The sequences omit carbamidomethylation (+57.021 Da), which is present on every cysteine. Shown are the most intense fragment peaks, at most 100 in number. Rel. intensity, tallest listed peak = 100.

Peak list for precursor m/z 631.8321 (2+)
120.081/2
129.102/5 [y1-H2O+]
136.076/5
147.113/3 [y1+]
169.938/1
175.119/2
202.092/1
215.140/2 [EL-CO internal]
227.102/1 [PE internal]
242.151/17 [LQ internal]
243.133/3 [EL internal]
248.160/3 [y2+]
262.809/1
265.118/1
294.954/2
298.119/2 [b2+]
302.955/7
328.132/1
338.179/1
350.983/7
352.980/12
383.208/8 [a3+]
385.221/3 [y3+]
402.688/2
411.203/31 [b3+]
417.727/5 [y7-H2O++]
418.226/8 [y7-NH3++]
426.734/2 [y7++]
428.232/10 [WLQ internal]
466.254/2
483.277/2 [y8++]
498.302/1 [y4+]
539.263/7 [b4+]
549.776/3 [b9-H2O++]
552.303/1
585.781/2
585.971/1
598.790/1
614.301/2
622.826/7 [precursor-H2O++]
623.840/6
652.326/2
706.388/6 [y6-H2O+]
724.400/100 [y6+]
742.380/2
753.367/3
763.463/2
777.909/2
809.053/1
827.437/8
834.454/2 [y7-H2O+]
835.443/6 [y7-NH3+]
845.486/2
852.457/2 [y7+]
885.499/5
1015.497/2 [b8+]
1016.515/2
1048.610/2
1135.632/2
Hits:
1. [-17.0265]-QWLQPELHTK	99%
Mods: cyclisation to pyroglutamate on the N-terminus
Monoisotopic mass: 1261.6455 Da
Mass error: +3.3 ppm
Share of listed intensity explained: 72%
Bonds covered: 7 of 9
Protein match: Zinc finger protein 174 (ZNF174, Q15697)
Species: Homo sapiens
Observed mass: 1261.650 Da

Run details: The specimen is from Homo sapiens. Proteins were digested with trypsin. Fragmentation type: HCD.